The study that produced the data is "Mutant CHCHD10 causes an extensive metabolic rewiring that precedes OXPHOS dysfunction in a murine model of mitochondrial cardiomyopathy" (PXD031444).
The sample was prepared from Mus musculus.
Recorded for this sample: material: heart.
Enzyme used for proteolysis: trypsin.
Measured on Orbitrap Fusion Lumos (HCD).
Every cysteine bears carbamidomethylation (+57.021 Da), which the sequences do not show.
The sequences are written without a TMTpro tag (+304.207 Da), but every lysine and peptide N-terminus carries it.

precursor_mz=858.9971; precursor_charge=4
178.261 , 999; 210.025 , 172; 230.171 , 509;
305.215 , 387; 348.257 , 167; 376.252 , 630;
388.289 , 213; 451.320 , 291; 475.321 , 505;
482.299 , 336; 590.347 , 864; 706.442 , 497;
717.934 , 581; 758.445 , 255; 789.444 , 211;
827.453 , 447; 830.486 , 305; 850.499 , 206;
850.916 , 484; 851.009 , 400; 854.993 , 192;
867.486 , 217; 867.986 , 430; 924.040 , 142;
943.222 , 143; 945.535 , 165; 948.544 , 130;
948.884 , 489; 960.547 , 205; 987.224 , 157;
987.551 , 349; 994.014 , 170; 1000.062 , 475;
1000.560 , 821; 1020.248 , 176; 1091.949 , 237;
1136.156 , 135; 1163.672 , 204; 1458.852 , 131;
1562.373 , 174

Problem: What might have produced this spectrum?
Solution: AVN(deam)QAGVGKPSDLAGPVVAETRPGTK 98%

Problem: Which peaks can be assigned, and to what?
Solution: 305.22 is tag ion; 348.26 is a1; 376.25 is b1; 451.32 is y1; 475.32 is b2; 482.30 is y6^2; 590.35 is b3; 706.44 is y4; 717.93 is b9^2; 758.45 is y12^2; 789.44 is b5; 850.50 is y14^2; 867.49 is b12^2; 867.99 is b12^2+i; 945.54 is b7; 948.54 is y23^3; 1000.06 is y17^2; 1000.56 is y17^2+i; 1163.67 is y8; 1458.85 is y11

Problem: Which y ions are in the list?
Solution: y1, y4, y6, y8, y11, y12, y14, y17 and y23.